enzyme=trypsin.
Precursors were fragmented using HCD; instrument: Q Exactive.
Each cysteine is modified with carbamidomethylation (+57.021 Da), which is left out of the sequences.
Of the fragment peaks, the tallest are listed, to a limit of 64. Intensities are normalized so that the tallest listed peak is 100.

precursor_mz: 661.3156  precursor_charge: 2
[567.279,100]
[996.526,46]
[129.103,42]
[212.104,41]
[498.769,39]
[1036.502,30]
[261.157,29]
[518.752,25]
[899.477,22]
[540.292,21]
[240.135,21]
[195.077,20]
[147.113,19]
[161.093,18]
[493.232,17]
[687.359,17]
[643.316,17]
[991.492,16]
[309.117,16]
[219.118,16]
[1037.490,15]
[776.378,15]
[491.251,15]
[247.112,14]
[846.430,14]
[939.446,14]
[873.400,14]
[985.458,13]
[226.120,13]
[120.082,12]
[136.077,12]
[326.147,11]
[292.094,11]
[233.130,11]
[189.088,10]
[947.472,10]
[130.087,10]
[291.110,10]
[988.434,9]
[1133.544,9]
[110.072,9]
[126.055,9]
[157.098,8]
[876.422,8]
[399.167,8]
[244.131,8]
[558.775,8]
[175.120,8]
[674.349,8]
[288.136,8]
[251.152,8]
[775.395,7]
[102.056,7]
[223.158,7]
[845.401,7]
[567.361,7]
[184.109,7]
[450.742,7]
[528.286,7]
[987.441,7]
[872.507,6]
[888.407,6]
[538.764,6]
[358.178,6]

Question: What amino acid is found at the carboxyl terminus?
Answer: Lysine (K)

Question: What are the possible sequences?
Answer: TSPPYGLDTENK - firm, 99%

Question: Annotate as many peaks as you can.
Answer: y1 = 147.113, y2 = 261.157, y4 = 491.251, y7 = 776.378, y8 = 939.446, y9 = 1036.502, y9^2+ = 518.752, y10 = 1133.544, y10^2+ = 567.279, b2 = 189.088, y1-H2O = 129.103, y1-NH3 = 130.087, y2-NH3 = 244.131, a2 = 161.093, int(PPY) = 358.178, int(PPYGL) = 528.286, imm. E = 102.056, imm. Y = 136.077